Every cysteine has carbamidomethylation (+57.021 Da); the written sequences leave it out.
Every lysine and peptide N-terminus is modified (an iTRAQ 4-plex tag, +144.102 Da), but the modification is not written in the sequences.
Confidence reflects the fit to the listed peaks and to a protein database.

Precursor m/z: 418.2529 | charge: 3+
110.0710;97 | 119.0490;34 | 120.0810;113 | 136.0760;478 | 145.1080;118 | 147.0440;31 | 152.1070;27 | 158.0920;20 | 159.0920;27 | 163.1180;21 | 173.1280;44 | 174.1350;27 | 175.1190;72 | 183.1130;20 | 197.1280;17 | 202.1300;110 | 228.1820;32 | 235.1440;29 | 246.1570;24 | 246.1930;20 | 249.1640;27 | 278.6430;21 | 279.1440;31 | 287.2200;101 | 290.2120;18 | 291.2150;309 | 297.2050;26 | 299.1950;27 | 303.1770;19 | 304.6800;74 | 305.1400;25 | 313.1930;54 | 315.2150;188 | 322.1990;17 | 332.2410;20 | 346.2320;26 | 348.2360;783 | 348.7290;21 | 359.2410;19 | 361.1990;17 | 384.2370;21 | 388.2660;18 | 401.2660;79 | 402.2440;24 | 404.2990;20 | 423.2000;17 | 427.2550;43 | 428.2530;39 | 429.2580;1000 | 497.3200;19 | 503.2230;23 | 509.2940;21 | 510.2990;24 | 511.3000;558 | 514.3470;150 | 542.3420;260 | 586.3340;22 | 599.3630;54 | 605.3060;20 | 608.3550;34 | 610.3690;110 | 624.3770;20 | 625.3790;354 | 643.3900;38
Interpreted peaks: {"immonium Y": 136.0760, "cleaved tag": 145.1080, "a1": 174.1350, "b1": 202.1300, "a2": 287.2200, "y1": 291.2150, "b2-H2O": 297.2050, "b2": 315.2150, "y2": 348.2360, "a3": 401.2660, "int(NLTV)": 428.2530, "b3": 429.2580, "y3": 511.3000, "a4": 514.3470, "b4": 542.3420, "y4": 610.3690, "b5-H2O": 625.3790, "b5": 643.3900}
Candidate sequences:
1) GINLTVYGK - 99%
Modified residues: only the fixed ones
Elemental formula: C52[13C]6H97N13[15N]2O15
Mass error: -4.9 ppm
Organism: Mus musculus
Neutral mass: 1251.737 Da
Residues the ladder does not order: none

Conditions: Sample organism: Mus musculus. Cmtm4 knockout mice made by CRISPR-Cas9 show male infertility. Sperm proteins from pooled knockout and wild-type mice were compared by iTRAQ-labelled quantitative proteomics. Sample conditions: material: sperm; itraq mix: Cmtm4 knockout and wild type. Protein cleavage by trypsin. Instrument: Q Exactive.